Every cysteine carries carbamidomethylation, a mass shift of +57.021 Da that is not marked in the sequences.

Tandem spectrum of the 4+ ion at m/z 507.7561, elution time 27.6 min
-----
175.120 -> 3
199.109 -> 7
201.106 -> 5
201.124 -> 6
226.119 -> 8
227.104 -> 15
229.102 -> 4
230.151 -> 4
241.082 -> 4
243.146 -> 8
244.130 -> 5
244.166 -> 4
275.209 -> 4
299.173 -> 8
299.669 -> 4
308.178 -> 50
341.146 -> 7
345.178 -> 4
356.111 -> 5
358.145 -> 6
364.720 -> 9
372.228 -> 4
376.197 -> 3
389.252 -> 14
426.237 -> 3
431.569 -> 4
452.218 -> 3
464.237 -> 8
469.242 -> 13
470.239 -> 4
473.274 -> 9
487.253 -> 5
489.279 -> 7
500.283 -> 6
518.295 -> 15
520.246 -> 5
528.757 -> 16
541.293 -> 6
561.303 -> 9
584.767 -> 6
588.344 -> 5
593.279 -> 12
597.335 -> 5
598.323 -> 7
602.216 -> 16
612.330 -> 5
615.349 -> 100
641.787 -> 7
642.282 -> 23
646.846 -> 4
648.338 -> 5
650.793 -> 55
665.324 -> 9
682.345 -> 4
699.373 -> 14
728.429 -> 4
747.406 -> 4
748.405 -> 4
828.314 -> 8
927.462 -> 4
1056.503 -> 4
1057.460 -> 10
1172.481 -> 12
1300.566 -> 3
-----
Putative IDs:
1. KDTKPEPMEEDLPENKK: secure, 99%
Calculated mass: 2026.9881 Da
Precursor mass error: +3.5 ppm
Matched intensity: 79%
Cleavages seen: 12 of 16
Protein: Stress-induced-phosphoprotein 1 (STIP1, A0A6J2BX32)
Residues: 207-223
Observed mass: 2026.995 Da
Residues whose order the peaks leave open: K1-D2, P5-E6, P7-M8
Matched peaks:
y2: 275.21
y3: 389.25
y4: 518.30
y5: 615.35
y5++: 308.18
y6: 728.43
y6++: 364.72
y11++: 665.32
b2: 244.13
b3: 345.18
b4: 473.27
b6: 699.37
b8: 927.46
b8++: 464.24
b9: 1056.50
b9++: 528.76
b10++: 593.28
b11: 1300.57
b11++: 650.79
y3-NH3: 372.23
y4-H2O: 500.28
y5-H2O: 597.34
y5-NH3: 598.32
y5-H2O++: 299.17
b2-H2O: 226.12
b2-NH3: 227.10
b6-NH3: 682.35
b9-NH3++: 520.25
b10-NH3++: 584.77
b11-H2O++: 641.79
b11-NH3++: 642.28
internal PM-CO: 201.11
internal PM: 229.10
internal TK: 230.15
internal NK: 243.15
internal PEN: 341.15
internal EPM: 358.15
internal PENK: 469.24
internal PMEED: 602.22

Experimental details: Species: Zalophus californianus. Sample details: material: cerebrospinal fluid; setting: stranded animals in rehabilitation, collected post-mortem. The protein sample was treated with trypsin for digestion. Analysis was carried out on Orbitrap Fusion Lumos.